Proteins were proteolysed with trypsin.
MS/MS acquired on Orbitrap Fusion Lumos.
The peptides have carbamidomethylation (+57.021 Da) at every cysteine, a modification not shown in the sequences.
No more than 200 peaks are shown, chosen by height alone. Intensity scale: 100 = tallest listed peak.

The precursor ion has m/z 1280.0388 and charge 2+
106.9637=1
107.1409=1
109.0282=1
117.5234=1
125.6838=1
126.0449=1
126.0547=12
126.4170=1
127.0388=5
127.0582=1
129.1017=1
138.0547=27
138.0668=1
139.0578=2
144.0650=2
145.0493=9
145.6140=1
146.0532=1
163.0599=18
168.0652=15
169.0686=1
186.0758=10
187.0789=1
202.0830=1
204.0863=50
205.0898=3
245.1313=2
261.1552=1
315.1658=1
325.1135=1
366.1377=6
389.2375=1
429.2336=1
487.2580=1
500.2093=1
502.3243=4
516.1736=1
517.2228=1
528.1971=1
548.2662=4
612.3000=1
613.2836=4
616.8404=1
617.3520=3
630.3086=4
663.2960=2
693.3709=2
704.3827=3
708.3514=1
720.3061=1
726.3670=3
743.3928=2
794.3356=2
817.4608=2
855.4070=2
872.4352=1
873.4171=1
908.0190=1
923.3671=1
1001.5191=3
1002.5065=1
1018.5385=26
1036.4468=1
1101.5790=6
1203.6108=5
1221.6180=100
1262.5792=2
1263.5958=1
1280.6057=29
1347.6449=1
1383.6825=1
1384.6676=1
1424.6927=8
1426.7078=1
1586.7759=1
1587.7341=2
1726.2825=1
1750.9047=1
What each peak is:
ion	m/z
y1-H2O+	129.1017
HexNAc fragment	138.0547
HexNAc fragment isotope	139.0578
HexNAc fragment	144.0650
HexNAc-2H2O	168.0652
HexNAc-2H2O isotope	169.0686
HexNAc-H2O	186.0758
HexNAc-H2O isotope	187.0789
HexNAc	204.0863
HexNAc isotope	205.0898
b3+	315.1658
HexHexNAc	366.1377
y3+	389.2375
LSDL internal	429.2336
y4+	502.3243
b5+	517.2228
Hex2HexNAc	528.1971
b6-NH3+	613.2836
y5+	617.3520
b6+	630.3086
y6+	704.3827
b7-NH3+	726.3670
b7+	743.3928
y7+	817.4608
b8-NH3+	855.4070
b8+	872.4352
Y0+	1018.5385
Y1+	1221.6180
Y2+	1424.6927
Rank 1: SN(+1540.53)LSDLLEK
Confidence in the match: 90%
Mods: an N-glycan of composition HexNAc2Hex7 on N2; Theoretical neutral mass: 2558.0628 Da; Mass error: +0.1 ppm; Measured neutral mass: 2558.063 Da